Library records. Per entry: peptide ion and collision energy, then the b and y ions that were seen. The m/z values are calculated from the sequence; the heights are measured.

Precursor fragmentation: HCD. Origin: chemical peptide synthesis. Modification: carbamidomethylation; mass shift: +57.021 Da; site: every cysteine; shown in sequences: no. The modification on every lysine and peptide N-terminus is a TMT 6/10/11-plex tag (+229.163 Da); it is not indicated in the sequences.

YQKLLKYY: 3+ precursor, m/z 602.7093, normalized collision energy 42
-----
345.145=7 [y_2]
393.234=88 [b_1]
439.779=57 [b_3++]
496.321=89 [b_4++]
521.292=67 [b_2]
552.863=79 [b_5++]
643.418=22 [y_6++]
702.402=100 [y_3]
707.447=45 [y_7++]
815.486=74 [y_4]
878.550=28 [b_3]
928.570=55 [y_5]
991.634=25 [b_4]
1104.718=17 [b_5]
1285.828=10 [y_6]
-----

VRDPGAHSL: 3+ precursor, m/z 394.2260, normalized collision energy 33
-----
110.071=82 [imm H]
132.102=17 [y_1]
219.134=23 [y_2]
243.174=6 [b_2++]
300.687=58 [b_3++]
329.239=3 [b_1]
356.193=4 [y_3]
377.724=14 [b_5++]
413.243=100 [b_6++]
481.772=49 [b_7++]
484.251=2 [y_5]
525.288=12 [b_8++]
581.304=6 [y_6]
600.367=10 [b_3]
754.441=3 [b_5]
825.478=18 [b_6]
-----

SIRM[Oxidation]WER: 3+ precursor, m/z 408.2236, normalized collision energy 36
-----
175.119=100 [y_1]
245.624=1 [y_3++]
293.697=46 [b_3++]
304.162=32 [y_2]
317.202=47 [b_1]
367.215=33 [b_4++]
430.286=40 [b_2]
460.255=3 [b_5++]
490.241=48 [y_3]
524.776=3 [b_6++]
586.387=2 [b_3]
637.276=2 [y_4]
-----

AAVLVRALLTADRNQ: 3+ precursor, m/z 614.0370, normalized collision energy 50
-----
147.076=10 [y_1]
261.119=5 [y_2]
301.207=29 [b_1]
372.244=68 [b_2]
417.220=30 [y_3]
420.287=16 [b_6++]
455.805=6 [b_7++]
471.313=100 [b_3]
512.347=11 [b_8++]
532.247=4 [y_4]
568.889=9 [b_9++]
584.397=75 [b_4]
603.284=6 [y_5]
619.413=7 [b_10++]
654.932=3 [b_11++]
683.465=16 [b_5]
704.332=14 [y_6]
712.445=11 [b_12++]
770.452=2 [y_14++]
817.416=8 [y_7]
930.500=5 [y_8]
1001.537=7 [y_9]
-----

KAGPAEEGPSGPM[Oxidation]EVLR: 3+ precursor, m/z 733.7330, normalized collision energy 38
-----
175.119=51 [y_1]
288.203=9 [y_2]
294.218=15 [b_1++]
329.736=18 [b_2++]
358.247=57 [b_3++]
380.705=4 [y_6++]
387.271=23 [y_3]
406.773=15 [b_4++]
409.215=5 [y_7++]
442.292=50 [b_5++]
452.731=1 [y_8++]
501.258=7 [y_9++]
506.813=100 [b_6++]
516.314=11 [y_4]
529.769=2 [y_10++]
571.335=78 [b_7++]
587.428=21 [b_1]
599.845=75 [b_8++]
648.372=7 [b_9++]
658.465=12 [b_2]
663.349=1 [y_5]
691.888=23 [b_10++]
715.487=14 [b_3]
720.398=39 [b_11++]
760.402=5 [y_6]
768.925=4 [b_12++]
817.424=7 [y_7]
842.442=4 [b_13++]
883.577=6 [b_5]
904.456=6 [y_8]
906.964=3 [b_14++]
1001.508=4 [y_9]
1012.619=12 [b_6]
1058.530=5 [y_10]
1141.662=9 [b_7]
1187.573=3 [y_11]
1198.683=10 [b_8]
1382.768=1 [b_10]
-----

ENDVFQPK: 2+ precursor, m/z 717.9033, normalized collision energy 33
-----
359.213=18 [b_1]
376.276=10 [y_1]
473.256=8 [b_2]
473.328=100 [y_2]
588.283=64 [b_3]
601.387=10 [y_3]
687.351=23 [b_4]
748.456=14 [y_4]
834.419=17 [b_5]
847.524=15 [y_5]
962.478=27 [b_6]
1076.594=4 [y_7]
-----

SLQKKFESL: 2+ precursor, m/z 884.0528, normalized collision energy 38
-----
219.134=3 [y_2]
317.202=39 [b_1]
430.286=25 [b_2]
458.305=5 [b_4++]
558.345=24 [b_3]
605.384=4 [y_6++]
636.934=47 [b_5++]
669.413=7 [y_7++]
710.468=28 [b_6++]
725.955=18 [y_8++]
774.990=100 [b_7++]
818.505=32 [b_8++]
852.503=27 [y_5]
915.603=21 [b_4]
1209.761=12 [y_6]
1337.819=9 [y_7]
1450.903=10 [y_8]
-----

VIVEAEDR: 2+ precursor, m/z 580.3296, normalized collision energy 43
-----
175.119=100 [y_1]
290.146=37 [y_2]
329.239=64 [b_1]
419.188=3 [y_3]
442.323=52 [b_2]
490.226=18 [y_4]
541.391=28 [b_3]
619.268=4 [y_5]
670.434=29 [b_4]
718.337=6 [y_6]
741.471=6 [b_5]
831.421=8 [y_7]
870.513=1 [b_6]
-----

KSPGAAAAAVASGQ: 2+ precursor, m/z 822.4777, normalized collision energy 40
-----
147.076=10 [y_1]
204.098=7 [y_2]
291.130=3 [y_3]
362.167=1 [y_4]
521.326=86 [b_7++]
556.845=100 [b_8++]
587.428=10 [b_1]
592.364=56 [b_9++]
641.898=6 [b_10++]
674.460=7 [b_2]
828.534=2 [b_4]
899.571=4 [b_5]
970.609=6 [b_6]
1041.646=6 [b_7]
1112.683=6 [b_8]
1183.720=5 [b_9]
1282.788=1 [b_10]
-----